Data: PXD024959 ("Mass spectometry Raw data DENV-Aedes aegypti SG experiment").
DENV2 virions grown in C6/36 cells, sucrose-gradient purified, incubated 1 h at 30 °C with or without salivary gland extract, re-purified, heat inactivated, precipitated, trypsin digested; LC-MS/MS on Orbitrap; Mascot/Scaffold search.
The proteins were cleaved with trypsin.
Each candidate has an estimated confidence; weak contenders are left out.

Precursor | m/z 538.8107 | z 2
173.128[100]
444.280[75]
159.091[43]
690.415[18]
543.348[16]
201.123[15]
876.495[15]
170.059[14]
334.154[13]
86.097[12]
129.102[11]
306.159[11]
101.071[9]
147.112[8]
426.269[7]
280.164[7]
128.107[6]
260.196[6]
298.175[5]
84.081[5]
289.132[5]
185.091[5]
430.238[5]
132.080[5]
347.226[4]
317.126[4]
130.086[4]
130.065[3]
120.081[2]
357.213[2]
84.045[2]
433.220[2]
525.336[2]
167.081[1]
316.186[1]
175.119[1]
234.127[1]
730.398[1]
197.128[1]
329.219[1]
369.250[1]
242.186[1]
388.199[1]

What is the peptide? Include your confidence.
TVWFVPSIK
Match probability: 0.99

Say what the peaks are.
84.081 = immonium K-NH3; 86.097 = immonium L/I; 120.081 = immonium F; 129.102 = y1-H2O; 130.086 = y1-NH3; 147.112 = y1; 159.091 = immonium W; 167.081 = int(PS-H2O); 173.128 = a2; 185.091 = int(PS); 197.128 = int(VP); 201.123 = b2; 242.186 = y2-H2O; 260.196 = y2; 280.164 = int(PSI-H2O); 298.175 = int(PSI); 306.159 = int(WF-CO); 329.219 = y3-H2O; 334.154 = int(WF); 347.226 = y3; 426.269 = y4-H2O; 430.238 = y7-NH3++; 433.220 = int(VWF); 444.280 = y4; 525.336 = y5-H2O; 543.348 = y5; 690.415 = y6; 876.495 = y7

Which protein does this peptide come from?
Genome polyprotein (A0A1S6Q936, Dengue virus), residues 1834 to 1842 (not unique: other genes encoding it, 680).